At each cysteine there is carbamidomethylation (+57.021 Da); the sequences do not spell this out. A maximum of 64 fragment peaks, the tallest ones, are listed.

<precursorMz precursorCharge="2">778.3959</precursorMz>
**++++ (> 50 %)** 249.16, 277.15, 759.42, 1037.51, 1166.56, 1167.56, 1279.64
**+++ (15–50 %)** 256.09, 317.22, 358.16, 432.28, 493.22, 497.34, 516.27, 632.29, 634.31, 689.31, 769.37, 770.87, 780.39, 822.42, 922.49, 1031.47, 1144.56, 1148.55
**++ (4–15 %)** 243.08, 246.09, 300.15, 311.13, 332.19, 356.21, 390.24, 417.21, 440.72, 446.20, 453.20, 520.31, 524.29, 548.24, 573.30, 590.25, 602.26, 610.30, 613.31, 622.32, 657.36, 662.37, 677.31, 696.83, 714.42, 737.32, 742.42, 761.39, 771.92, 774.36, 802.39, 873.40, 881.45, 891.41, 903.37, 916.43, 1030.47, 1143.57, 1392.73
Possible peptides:
- YLLEDYPTESVVK [99%]
Formula: C72H110N14O24
Monoisotopic mass: 1554.7817 Da
Precursor mass error: -2.9 ppm
Matched intensity: 52%
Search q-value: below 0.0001
Organism: Mus musculus
Residues whose order the peaks leave open: T8-E9, S10-K13
Assigned peaks: 249.16 [a2], 277.15 [b2], 358.16 [internal LED], 390.24 [b3], 432.28 [y4], 613.31 [internal PTESVV], 634.31 [b5], 662.37 [y6], 759.42 [y7], 922.49 [y8], 1037.51 [y9], 1148.55 [y10-H2O], 1166.56 [y10], 1167.56 [y10 M+1], 1279.64 [y11], 1392.73 [y12]

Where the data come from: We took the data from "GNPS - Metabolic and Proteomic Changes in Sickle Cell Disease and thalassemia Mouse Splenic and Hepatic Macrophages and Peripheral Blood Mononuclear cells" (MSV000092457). Material from Mus musculus was analysed. Conditions of this sample: material: spleen macrophages; health: beta-thalassemia; genotype: Hbbth3/+ (heterozygous beta1/beta2 globin deletion). Protease: trypsin. The spectra were recorded on timsTOF Pro 2.